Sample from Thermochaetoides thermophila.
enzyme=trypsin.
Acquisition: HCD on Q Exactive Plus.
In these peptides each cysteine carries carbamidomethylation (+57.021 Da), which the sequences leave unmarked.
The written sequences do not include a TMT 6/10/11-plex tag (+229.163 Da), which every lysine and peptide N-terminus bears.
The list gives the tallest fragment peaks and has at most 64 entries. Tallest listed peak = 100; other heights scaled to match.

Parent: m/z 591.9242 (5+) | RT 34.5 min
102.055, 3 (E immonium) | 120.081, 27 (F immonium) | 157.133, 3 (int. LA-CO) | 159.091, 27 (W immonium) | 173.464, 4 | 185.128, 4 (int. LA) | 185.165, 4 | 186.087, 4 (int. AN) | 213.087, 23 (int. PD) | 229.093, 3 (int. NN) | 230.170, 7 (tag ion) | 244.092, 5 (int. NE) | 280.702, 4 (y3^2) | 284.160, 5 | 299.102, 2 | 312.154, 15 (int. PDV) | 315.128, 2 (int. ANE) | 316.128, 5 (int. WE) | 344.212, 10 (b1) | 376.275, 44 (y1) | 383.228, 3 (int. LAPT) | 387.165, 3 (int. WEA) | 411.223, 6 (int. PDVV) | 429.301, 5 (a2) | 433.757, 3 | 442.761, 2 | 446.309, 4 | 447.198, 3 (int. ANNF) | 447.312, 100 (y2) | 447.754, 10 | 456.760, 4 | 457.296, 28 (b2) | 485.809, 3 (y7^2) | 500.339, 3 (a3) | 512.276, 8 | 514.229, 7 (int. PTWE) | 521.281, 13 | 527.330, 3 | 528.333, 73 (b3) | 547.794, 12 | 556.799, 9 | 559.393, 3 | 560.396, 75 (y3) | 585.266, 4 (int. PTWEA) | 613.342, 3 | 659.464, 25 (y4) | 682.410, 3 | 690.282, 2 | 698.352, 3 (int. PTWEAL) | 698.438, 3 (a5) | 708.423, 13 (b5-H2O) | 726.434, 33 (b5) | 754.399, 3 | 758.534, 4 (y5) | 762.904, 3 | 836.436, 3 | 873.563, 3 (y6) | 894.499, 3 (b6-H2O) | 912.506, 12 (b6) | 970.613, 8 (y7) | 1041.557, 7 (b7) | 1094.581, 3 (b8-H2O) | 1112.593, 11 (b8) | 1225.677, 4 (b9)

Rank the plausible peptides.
{"NLAPTWEALANNFANEPDVVIAK": 0.99}